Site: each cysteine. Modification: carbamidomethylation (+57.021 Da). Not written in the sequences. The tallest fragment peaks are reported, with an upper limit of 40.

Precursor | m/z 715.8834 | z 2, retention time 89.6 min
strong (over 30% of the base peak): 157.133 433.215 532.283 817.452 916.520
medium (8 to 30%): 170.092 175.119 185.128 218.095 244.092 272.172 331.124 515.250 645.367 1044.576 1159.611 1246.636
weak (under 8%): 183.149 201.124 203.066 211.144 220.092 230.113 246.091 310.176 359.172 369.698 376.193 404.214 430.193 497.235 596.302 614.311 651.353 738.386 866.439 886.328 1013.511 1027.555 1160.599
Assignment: ALSDQVTAIVGGSGR
Probability: 0.99
Modifications: none; Formula: C59H103N19O22; Monoisotopic mass: 1429.7525 Da; Mass error: -0.2 ppm; Matched intensity: 79%; Bond coverage: 10 of 14; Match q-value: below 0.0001; From protein: YibQ protein (SPO2148, Q5LRI0); Protein positions: 370-384; Order not fixed by the main ion series: A1-L2, T7-A8, G12-G14
Peaks accounted for:
m/z 175.119: y1
m/z 376.193: y4
m/z 433.215: y5
m/z 532.283: y6
m/z 645.367: y7
m/z 817.452: y9
m/z 916.520: y10
m/z 1044.576: y11
m/z 1159.611: y12
m/z 1246.636: y13
m/z 185.128: b2
m/z 515.250: b5
m/z 614.311: b6
m/z 1027.555: y11-NH3
m/z 497.235: b5-H2O
m/z 596.302: b6-H2O
m/z 157.133: a2
m/z 201.124: internal LS
m/z 203.066: internal SD
m/z 244.092: internal DQ
m/z 331.124: internal SDQ
m/z 430.193: internal SDQV
Looks chimeric with: FGHNEGDEPM[Oxidation]FTNPIMYK [z=3] - y2 310.176, y5 651.353, y7 866.439, b8 886.328, y8 1013.511

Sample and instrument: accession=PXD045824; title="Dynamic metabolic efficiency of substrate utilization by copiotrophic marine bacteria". The study covers Alteromonas macleodii and Ruegeria pomeroyi DSS-3. Conditions of this sample: strain: DSS-3; material: cells; medium: acetate. Proteins were subjected to digestion with trypsin. What were the spectra measured on? Orbitrap Fusion.